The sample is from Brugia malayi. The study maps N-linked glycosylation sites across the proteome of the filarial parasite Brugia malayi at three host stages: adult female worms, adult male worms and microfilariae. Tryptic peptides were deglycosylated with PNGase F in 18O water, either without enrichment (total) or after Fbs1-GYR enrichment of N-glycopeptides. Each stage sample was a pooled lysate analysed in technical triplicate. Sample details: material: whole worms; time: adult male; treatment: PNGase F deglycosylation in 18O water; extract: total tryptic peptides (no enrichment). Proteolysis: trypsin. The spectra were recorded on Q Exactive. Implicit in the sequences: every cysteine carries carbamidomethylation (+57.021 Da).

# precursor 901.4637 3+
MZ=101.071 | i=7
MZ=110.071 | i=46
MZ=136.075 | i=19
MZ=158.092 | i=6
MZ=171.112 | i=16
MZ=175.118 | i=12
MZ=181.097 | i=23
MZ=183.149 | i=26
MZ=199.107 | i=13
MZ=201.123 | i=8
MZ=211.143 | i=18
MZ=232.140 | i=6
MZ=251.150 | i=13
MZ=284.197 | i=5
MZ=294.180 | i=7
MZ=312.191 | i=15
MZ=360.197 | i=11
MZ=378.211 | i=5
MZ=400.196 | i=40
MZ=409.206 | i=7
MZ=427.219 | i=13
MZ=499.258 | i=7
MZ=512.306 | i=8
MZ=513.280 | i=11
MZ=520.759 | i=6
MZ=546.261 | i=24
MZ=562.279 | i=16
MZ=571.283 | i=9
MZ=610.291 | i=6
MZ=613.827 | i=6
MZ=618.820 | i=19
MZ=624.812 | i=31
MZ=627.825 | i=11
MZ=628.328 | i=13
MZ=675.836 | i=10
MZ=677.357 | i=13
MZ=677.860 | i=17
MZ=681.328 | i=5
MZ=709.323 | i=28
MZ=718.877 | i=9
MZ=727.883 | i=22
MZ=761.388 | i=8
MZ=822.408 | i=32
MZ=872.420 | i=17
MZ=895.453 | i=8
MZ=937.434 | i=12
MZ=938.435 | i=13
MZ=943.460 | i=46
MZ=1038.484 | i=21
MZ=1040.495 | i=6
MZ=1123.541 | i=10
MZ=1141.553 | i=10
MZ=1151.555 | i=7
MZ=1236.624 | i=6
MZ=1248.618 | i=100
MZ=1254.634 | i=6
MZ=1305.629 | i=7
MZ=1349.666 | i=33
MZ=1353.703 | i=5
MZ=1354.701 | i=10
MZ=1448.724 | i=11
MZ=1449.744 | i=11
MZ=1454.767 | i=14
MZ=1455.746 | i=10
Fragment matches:
y11+	1248.618
b9+	943.460
H immonium	110.071
b3+	400.196
y12+	1349.666
y7+	822.408
y11++	624.812
y6+	709.323
PL-CO internal	183.149
y5+	546.261
PT-H2O internal	181.097
b14++	727.883
y9+	1038.484
b12-H2O++	618.820
Y immonium	136.075
PL internal	211.143
b8+	872.420
b13++ iso1	677.860
PT-CO internal	171.112
b11-H2O++	562.279
PTI internal	312.191
b14+	1454.767
PT internal	199.107
HL internal	251.150
b13++	677.357
b12++ iso1	628.328
PLTD internal	427.219
y8+ iso1	938.435
y1+	175.118
y8+	937.434
y3+	360.197
b12++	627.825
b4+	513.280
y13+	1448.724
b11-H2O+	1123.541
b11+	1141.553
b11++	571.283
b14-H2O++	718.877
parent-H2O+++	895.453
LS internal	201.123
PTIVT internal	512.306
y10+	1151.555
PTI-H2O internal	294.180
Q immonium	101.071
b12+	1254.634
y2+	232.140
y1-NH3+	158.092
b12-H2O+	1236.624
b10++	520.759
b13+	1353.703
Match: YVHLSSGQAPTIVTPLTDLYGEQGR
Assignment confidence: near certain, 99%
PTMs: none | Error: -0.7 ppm | Cleavages seen: 18 of 24 | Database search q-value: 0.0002 | Protein: non-specific serine/threonine protein kinase (bma-unc-22, A0A0K0JSP5) | Protein positions: 5520-5544 | Taxon: Brugia malayi | Precursor neutral mass: 2701.369 Da | Order taken from the database: Y1-H3, S5-Q8, G21-E22